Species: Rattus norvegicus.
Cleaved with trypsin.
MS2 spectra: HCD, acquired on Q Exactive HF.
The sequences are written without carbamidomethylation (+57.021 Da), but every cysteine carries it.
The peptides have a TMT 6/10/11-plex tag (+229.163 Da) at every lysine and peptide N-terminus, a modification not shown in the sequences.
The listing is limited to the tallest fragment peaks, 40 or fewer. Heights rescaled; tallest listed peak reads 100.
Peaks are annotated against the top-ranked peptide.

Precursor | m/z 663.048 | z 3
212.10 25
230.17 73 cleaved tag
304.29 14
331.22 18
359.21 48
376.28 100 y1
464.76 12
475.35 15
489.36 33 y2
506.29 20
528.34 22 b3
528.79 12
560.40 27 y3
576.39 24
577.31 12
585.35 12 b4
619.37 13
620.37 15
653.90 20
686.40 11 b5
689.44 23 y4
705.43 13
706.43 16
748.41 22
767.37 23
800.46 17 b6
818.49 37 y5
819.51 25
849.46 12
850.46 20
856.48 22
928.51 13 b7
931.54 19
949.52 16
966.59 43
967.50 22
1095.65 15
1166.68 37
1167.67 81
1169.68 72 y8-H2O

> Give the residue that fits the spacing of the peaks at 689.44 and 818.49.
Spacing 129.05 -> glutamate (E), residue mass 129.04.

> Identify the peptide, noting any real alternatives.
GLQGTNQQLEEALK
Assignment confidence: near certain, 99%
Apparently also in the isolation window: EFLETVK/2 at m/z 662.40, with 475.35 [y2], 506.29 [b2], 576.39 [y3], 619.37 [b3], 748.41 [b4], 849.46 [b5]